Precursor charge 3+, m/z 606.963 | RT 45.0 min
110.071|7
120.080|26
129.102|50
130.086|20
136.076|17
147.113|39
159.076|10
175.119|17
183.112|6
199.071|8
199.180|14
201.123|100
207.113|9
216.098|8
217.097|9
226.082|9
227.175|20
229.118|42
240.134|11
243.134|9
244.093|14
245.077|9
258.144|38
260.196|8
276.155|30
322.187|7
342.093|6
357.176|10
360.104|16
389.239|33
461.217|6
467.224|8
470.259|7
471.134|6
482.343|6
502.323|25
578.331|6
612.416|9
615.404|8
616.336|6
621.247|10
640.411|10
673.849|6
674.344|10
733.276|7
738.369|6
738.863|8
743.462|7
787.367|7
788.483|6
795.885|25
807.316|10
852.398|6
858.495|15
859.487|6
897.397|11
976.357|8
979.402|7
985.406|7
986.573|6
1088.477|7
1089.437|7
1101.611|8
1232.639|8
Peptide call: VENEDMN[Deamidated]KDQILLEK
Estimated confidence: 80%
Alternatives: VEN[Deamidated]EDMNKDQILLEK [20%]
From protein: Septin-2 (SEPTIN2, Q15019)
Interpreted peaks under the best match: 129.102 (y1-H2O), 130.086 (y1-NH3), 147.113 (y1), 199.180 (internal IL-CO), 201.123 (a2), 216.098 (internal EN-CO), 226.082 (internal EN-H2O), 227.175 (internal IL), 229.118 (b2), 243.134 (internal LE), 244.093 (internal EN), 245.077 (internal ED), 258.144 (y2-H2O), 276.155 (y2), 357.176 (internal DQI), 389.239 (y3), 470.259 (internal DQIL), 502.323 (y4), 615.404 (y5), 674.344 (y11^2), 738.863 (y12^2), 743.462 (y6), 787.367 (y13-NH3^2), 795.885 (y13^2), 858.495 (y7), 1101.611 (y9)

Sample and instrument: Biological source: Homo sapiens. The sample: clinical group: histologically normal; time: adult; material: spinal cord; extract: basic reversed-phase peptide fractionation; method: basic reversed-phase fractionation, LTQ Orbitrap Elite; fraction: 15. Peptides were generated by digestion with trypsin. Fragmentation | HCD.